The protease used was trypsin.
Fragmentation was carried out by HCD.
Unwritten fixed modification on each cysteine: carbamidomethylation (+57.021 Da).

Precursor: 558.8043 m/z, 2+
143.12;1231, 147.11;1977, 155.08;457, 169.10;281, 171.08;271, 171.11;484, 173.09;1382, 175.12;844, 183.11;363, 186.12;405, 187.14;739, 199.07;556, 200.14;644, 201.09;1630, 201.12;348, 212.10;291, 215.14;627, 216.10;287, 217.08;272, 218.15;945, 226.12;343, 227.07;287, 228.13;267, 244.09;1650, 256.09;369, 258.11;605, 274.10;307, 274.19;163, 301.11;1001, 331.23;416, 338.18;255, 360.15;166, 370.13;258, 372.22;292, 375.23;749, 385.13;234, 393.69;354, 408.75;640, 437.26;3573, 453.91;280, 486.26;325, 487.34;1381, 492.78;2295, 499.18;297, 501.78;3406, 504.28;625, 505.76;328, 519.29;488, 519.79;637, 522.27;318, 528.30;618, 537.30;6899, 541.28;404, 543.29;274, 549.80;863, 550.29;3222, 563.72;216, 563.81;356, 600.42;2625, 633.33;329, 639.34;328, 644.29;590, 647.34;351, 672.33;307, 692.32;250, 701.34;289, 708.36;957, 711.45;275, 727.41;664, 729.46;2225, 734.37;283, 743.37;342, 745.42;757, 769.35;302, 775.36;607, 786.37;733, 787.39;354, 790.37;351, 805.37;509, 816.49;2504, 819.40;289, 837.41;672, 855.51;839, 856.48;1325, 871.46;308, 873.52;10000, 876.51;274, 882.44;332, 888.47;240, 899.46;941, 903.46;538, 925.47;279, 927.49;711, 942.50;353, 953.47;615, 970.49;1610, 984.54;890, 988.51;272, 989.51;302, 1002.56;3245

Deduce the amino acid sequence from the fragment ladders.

Neutral mass 1115.594 Da (precursor m/z 558.8043, 2+).

y ions in order from the C-terminus, measured from water plus a proton (19.018):
y1 147.11: +128.09 = K
y2 218.15: +71.04 = A
y3 331.23: +113.08 = L/I
y4 487.34: +156.11 = R
y5 600.42: +113.08 = L/I
y6 729.46: +129.04 = E
y7 816.49: +87.03 = S
y8 873.52: +57.03 = G
y9 1002.56: +129.04 = E
The gap from the last y ion to the whole peptide (MH+) is 114.04, which corresponds to possibly N, or G + G

The b-ion series, read from the N-terminus, with a start of 1.007 (one proton):
b2 244.09: +243.08 = a gap consistent with D + Q, or E + N, or G + W
b3 301.11: +57.02 = G
b(n) 786.37: +485.26 = residues left unassigned
b(n) 899.46: +113.09 = L/I
b(n) 970.49: +71.03 = A
What is left from the last b ion to MH+ less water: 128.10 = K

So far the sequence reads [114.04]EGSELRLAK, with masses in place of the unread parts. Mass does not tell L from I, so L stands for either.

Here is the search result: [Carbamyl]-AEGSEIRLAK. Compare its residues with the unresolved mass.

114.04 = [Carbamyl]-A (calculated 114.043)
The peptide's calculated mass is 1115.593 Da.

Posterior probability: 0.99
Identified fragments: {"873.52": "y8+", "437.26": "y8++", "501.78": "y9++", "1002.56": "y9+", "550.29": "prec-NH3++", "600.42": "y5+", "816.49": "y7+", "492.78": "y9-H2O++", "729.46": "y6+", "147.11": "y1+", "244.09": "b2+", "970.49": "b9+", "487.34": "y4+", "301.11": "b3+", "218.15": "y2+", "899.46": "b8+", "984.54": "y9-H2O+", "549.80": "prec-H2O++", "855.51": "y8-H2O+", "786.37": "b7+", "200.14": "y2-H2O+", "408.75": "y7++", "953.47": "b9-NH3+", "199.07": "SE-H2O internal", "331.23": "y3+", "256.09": "EGS-H2O internal", "393.69": "b7++", "942.50": "a9+", "201.12": "y2-NH3+", "882.44": "b8-NH3+", "486.26": "SEIR internal", "274.10": "EGS internal", "769.35": "b7-NH3+", "499.18": "b5-H2O+", "216.10": "a2+", "711.45": "y6-H2O+", "217.08": "SE internal", "370.13": "b4-H2O+"}